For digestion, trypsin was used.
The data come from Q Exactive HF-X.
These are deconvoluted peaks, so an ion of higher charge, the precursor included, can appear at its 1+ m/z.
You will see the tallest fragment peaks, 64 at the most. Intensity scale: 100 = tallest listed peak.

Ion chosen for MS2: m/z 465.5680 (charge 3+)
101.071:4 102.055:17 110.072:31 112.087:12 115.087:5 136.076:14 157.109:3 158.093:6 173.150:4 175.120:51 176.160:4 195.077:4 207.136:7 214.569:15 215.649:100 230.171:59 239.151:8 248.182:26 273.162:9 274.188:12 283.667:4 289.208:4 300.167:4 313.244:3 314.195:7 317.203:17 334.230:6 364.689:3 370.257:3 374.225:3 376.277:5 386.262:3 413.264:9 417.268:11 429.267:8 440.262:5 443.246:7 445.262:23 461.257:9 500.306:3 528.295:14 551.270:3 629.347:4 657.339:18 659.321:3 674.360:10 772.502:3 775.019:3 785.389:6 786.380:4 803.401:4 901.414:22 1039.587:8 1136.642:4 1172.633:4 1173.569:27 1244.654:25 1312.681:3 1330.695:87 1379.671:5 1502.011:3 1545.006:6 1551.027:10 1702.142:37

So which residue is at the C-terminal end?
Arginine, R.

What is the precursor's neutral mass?
Subtract 1.00728 from the m/z and multiply the result by 3: 1393.682 Da.

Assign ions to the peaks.
* 101.071 = Q immonium
* 102.055 = E immonium
* 112.087 = R-NH3 immonium
* 157.109 = y1-H2O
* 158.093 = y1-NH3
* 175.120 = y1
* 207.136 = y3-NH3^2+
* 215.649 = y3^2+
* 230.171 = tag ion
* 273.162 = y4^2+
* 289.208 = a1
* 314.195 = y2-NH3
* 317.203 = b1
* 413.264 = y3-NH3
* 417.268 = a2
* 445.262 = b2
* 528.295 = y4-NH3
* 657.339 = y5-NH3
* 674.360 = y5
* 785.389 = y6-H2O
* 786.380 = y6-NH3
* 803.401 = y6
* 901.414 = b6-CH4SO

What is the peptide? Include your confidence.
#1 [TMT6plex]-SQM[Oxidation]EEDVRR [very strong]

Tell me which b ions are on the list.
b1 and b2.